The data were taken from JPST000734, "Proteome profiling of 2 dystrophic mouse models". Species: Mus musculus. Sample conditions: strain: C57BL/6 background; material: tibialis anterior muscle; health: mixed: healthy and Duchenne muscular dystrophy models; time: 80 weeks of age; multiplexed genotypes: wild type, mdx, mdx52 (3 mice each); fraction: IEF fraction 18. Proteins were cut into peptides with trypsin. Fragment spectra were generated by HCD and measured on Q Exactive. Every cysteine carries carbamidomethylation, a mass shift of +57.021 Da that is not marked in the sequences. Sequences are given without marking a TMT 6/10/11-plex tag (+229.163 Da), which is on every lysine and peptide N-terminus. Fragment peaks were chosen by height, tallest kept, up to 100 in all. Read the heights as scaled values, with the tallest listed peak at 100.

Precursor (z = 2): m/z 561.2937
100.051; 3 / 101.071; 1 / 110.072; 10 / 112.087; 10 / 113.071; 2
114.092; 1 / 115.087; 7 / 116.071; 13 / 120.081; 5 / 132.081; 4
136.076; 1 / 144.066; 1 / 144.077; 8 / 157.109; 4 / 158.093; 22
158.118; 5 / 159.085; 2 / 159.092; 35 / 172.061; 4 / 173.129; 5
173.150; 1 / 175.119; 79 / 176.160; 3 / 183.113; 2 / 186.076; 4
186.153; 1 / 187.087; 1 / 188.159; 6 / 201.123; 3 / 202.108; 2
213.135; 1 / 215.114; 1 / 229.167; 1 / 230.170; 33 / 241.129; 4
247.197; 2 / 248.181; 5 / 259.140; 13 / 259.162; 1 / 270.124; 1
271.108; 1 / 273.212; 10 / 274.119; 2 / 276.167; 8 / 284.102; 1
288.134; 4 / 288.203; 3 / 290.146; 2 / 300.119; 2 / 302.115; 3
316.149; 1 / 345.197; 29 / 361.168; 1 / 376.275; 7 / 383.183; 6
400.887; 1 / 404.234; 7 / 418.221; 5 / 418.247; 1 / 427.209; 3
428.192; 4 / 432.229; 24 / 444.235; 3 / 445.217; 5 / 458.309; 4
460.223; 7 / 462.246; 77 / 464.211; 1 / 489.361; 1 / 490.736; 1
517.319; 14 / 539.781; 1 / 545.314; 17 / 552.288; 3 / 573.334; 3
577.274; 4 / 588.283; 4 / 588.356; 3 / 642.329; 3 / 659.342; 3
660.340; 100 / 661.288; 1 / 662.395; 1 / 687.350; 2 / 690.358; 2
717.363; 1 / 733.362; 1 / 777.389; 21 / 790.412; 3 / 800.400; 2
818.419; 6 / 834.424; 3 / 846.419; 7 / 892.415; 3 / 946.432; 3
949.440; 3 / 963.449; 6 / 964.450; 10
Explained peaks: 112.087 [imm R-NH3]; 157.109 [y(1)-H2O+]; 158.093 [y(1)-NH3+]; 159.092 [imm W]; 173.129 [internal SL-CO]; 175.119 [y(1)+]; 183.113 [internal SL-H2O]; 201.123 [internal SL]; 230.170 [intact tag]; 259.140 [y(2)-NH3+]; 270.124 [internal WT-H2O]; 274.119 [internal DW-CO]; 276.167 [y(2)+]; 288.134 [internal WT]; 302.115 [internal DW]; 316.149 [internal SLD]; 345.197 [b(1)+]; 404.234 [a(2)+]; 432.229 [b(2)+]; 444.235 [y(3)-H2O+]; 445.217 [y(3)-NH3+]; 462.246 [y(3)+]; 517.319 [a(3)+]; 545.314 [b(3)+]; 552.288 [prec-H2O++]; 577.274 [y(4)+]; 642.329 [b(4)-H2O+]; 660.340 [b(4)+]; 690.358 [y(5)+]; 777.389 [y(6)+]; 846.419 [b(5)+]
What it could be:
  DSLDWTR (99%)
Formula: C46[13C]4H77N12[15N]O16
Calculated monoisotopic mass: 1120.5716 Da
Bonds covered: 6 of 6
Species: Mus musculus
Residues the ladder does not order: none